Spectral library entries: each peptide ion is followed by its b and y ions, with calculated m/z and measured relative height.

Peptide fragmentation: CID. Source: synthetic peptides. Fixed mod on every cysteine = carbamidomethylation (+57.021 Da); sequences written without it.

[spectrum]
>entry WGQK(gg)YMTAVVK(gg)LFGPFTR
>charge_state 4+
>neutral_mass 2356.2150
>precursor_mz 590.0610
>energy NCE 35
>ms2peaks
244.108; 9 = b2,
260.648; 13 = y4++,
276.167; 7 = y2,
362.692; 32 = y6++,
372.167; 12 = b3,
389.188; 31 = b5++,
393.561; 3 = y9+++,
419.235; 7 = y7++,
423.235; 12 = y3,
426.584; 10 = y10+++,
450.263; 18 = y11+++,
454.708; 24 = b6++,
505.232; 28 = b7++,
507.594; 5 = b11+++,
520.288; 100 = y4,
527.625; 3 = y13+++,
540.750; 52 = b8++,
545.289; 17 = b12+++,
577.309; 76 = y5,
581.980; 65 = y14+++,
613.319; 17 = b14+++,
614.305; 21 = b4,
639.819; 65 = b10++,
645.670; 6 = b15+++,
662.693; 4 = y15+++,
674.890; 57 = y11++,
694.693; 14 = b16+++,
705.379; 8 = y16+++,
724.378; 51 = y6,
725.414; 100 = y12++,
760.888; 5 = b11++,
777.368; 9 = b5,
817.430; 24 = b12++,
837.462; 34 = y7,
908.408; 13 = b6,
968.001; 2 = b15++,
993.535; 6 = y15++,
1080.493; 2 = b8

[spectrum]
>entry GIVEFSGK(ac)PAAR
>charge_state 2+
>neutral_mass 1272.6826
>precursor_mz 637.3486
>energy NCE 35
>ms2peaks
246.156; 3 = y2,
270.181; 3 = b3,
399.224; 7 = b4,
414.246; 100 = y4,
438.240; 1 = y8++,
502.762; 4 = y9++,
546.292; 15 = b5,
552.296; 16 = y10++,
584.352; 10 = y5,
608.838; 2 = y11++,
690.346; 5 = b7,
728.405; 32 = y7,
860.451; 76 = b8,
875.473; 23 = y8,
957.504; 1 = b9,
1004.516; 9 = y9,
1028.541; 4 = b10,
1099.578; 7 = b11

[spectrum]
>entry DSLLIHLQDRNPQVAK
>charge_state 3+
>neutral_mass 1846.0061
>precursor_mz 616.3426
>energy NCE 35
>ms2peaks
203.066; 2 = b2,
218.150; 2 = y2,
316.150; 12 = b3,
317.218; 3 = y3,
328.690; 1 = y6++,
396.734; 1 = b7++,
406.741; 7 = y7++,
429.234; 13 = b4,
445.277; 2 = y4,
464.254; 2 = y8++,
518.277; 2 = b9++,
528.283; 9 = y9++,
542.330; 11 = y5,
584.825; 27 = y10++,
596.328; 9 = b10++,
653.349; 60 = b11++,
656.373; 3 = y6,
679.377; 6 = b6,
701.875; 6 = b12++,
709.897; 73 = y12++,
765.905; 7 = b13++,
766.439; 100 = y13++,
792.461; 6 = b7,
812.474; 4 = y7,
815.439; 15 = b14++,
822.981; 25 = y14++,
850.958; 16 = b15++,
866.497; 3 = y15++,
920.520; 1 = b8,
927.501; 1 = y8,
1035.547; 3 = b9,
1055.559; 2 = y9

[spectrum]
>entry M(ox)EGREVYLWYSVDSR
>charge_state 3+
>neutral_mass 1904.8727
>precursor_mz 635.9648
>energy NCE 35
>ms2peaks
245.608; 4 = b4++,
262.151; 8 = y2,
277.085; 2 = b2,
282.143; 3 = y5++,
359.663; 4 = b6++,
363.674; 5 = y6++,
377.178; 11 = y3,
441.195; 15 = b7++,
456.714; 14 = y7++,
476.246; 20 = y4,
490.208; 8 = b4,
497.737; 28 = b8++,
513.256; 13 = y8++,
563.278; 69 = y5,
590.776; 100 = b9++,
594.788; 6 = y9++,
619.250; 26 = b5,
644.322; 1 = y10++,
672.308; 62 = b10++,
708.843; 5 = y11++,
715.824; 26 = b11++,
718.319; 9 = b6,
726.342; 76 = y6,
765.358; 7 = b12++,
786.894; 7 = y12++,
815.405; 7 = y13++,
822.872; 12 = b13++,
866.388; 7 = b14++,
879.926; 5 = y14++,
881.382; 19 = b7,
912.421; 30 = y7,
994.466; 26 = b8,
1025.505; 5 = y8,
1180.546; 7 = b9,
1188.568; 1 = y9

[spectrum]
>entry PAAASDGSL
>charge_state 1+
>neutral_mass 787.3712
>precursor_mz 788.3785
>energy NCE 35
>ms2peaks
240.134; 17 = b3,
311.171; 28 = b4,
391.182; 2 = y4,
398.203; 15 = b5,
478.214; 10 = y5,
513.230; 100 = b6,
549.251; 18 = y6,
570.252; 8 = b7,
620.289; 20 = y7,
657.284; 72 = b8,
691.326; 3 = y8